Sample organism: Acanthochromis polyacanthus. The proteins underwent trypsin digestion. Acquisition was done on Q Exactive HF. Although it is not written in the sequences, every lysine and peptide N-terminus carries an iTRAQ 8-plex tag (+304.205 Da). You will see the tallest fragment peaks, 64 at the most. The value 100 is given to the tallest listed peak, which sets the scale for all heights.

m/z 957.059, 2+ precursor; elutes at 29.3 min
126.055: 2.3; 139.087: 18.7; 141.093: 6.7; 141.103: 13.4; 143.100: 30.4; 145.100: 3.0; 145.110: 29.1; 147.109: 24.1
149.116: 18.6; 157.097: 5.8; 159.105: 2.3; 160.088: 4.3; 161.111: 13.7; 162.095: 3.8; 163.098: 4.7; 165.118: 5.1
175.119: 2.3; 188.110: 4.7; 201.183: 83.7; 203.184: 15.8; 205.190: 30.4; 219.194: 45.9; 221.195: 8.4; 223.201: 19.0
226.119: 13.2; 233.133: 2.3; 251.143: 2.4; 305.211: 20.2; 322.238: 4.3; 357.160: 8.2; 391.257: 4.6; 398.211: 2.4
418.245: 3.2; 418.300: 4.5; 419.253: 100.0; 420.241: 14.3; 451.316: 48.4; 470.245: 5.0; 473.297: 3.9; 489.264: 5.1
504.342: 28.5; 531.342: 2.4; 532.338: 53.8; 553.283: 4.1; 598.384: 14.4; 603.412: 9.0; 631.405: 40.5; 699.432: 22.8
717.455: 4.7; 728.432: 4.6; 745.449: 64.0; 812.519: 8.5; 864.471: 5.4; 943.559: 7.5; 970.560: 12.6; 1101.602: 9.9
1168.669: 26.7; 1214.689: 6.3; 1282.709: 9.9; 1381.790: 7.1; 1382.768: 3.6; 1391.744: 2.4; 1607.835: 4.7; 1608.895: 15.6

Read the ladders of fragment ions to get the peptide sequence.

Neutral mass 1912.103 Da (precursor m/z 957.059, 2+).

From the C-terminus, the y series, with water plus one proton (19.018) as its origin:
y1 451.316: +432.298 = K(+304.21)
y2 598.384: +147.068 = F
y3 699.432: +101.048 = T
y4 812.519: +113.087 = L/I
y5 943.559: +131.040 = M
y7 1168.669: +225.110 = a gap (could be P + Q, in either order)
y8 1282.709: +114.040 = N
y9 1381.790: +99.081 = V
MH+ exceeds the last y ion by 531.32, corresponding to a gap (could be L/I + N, or Q + V, after taking off the terminal +304.21, in either order)

The b ladder begins at 1.007 (a proton) and is read from the N-terminus:
b1 419.253: +418.246 = N with the terminal +304.21
b2 532.338: +113.085 = L/I
b3 631.405: +99.067 = V
b4 745.449: +114.044 = N
b6 970.560: +225.111 = a gap (could be P + Q, in either order)
b7 1101.602: +131.042 = M
b8 1214.689: +113.087 = L/I
The whole peptide (MH+ - H2O) lies 680.41 above the last b ion, matching a gap of unknown composition

Together the steps give NLVN<225.111>MLTFK, with each open stretch written as its mass. Leu and Ile weigh the same, so both are written L.

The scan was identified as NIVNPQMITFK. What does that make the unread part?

225.111: PQ, 225.111 by calculation
The peptide's calculated mass is 1912.107 Da.

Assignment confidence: secure, 99%
Identified fragments:
m/z 419.253: b1
m/z 745.449: b4
m/z 532.338: b2
m/z 451.316: y1
m/z 631.405: b3
m/z 504.342: a2
m/z 1168.669: y7
m/z 699.432: y3
m/z 305.211: intact tag
m/z 598.384: y2
m/z 226.119: PQ internal
m/z 970.560: b6
m/z 1101.602: b7
m/z 1282.709: y8
m/z 603.412: a3
m/z 812.519: y4
m/z 357.160: PQM internal
m/z 943.559: y5
m/z 1381.790: y9
m/z 1214.689: b8
m/z 470.245: PQMI internal
m/z 717.455: a4
m/z 728.432: b4-NH3
m/z 391.257: a1